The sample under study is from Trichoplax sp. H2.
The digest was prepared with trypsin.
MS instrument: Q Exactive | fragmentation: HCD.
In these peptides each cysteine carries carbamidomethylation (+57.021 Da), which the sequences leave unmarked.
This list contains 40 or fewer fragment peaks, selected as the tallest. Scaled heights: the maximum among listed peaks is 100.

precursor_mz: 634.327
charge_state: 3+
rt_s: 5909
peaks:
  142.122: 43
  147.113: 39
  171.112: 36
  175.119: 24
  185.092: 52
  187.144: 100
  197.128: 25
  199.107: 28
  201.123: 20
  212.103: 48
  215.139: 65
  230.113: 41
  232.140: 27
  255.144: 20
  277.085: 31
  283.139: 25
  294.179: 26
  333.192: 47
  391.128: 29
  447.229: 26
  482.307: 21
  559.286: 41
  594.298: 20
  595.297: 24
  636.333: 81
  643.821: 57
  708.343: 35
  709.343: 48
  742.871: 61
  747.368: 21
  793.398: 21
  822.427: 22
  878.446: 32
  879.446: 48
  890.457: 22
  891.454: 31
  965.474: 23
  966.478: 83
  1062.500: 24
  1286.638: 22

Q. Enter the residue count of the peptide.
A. A total of 17 residues.

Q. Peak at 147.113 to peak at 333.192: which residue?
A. Subtraction gives 186.079, which matches the residue mass of tryptophan (W) (186.079).

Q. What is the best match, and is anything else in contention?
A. ITTTPTPTSNKAEPEWK
Reliability: 99%
Other candidates: nothing close

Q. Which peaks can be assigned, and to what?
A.
147.11	y1
187.14	a2
197.13	b2-H2O
215.14	b2
333.19	y2
559.29	y4
595.30	y10++
643.82	y11++
742.87	y13++
793.40	y14++
1286.64	y11

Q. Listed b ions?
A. b2.

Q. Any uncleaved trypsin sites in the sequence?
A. Yes; the enzyme missed 1, after K11.

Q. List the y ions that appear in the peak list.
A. y1, y2, y4, y10, y11, y13 and y14.

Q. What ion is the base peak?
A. The identity of the m/z 187.144 peak is a2: the first 2 residues (IT), charge 1+, minus CO.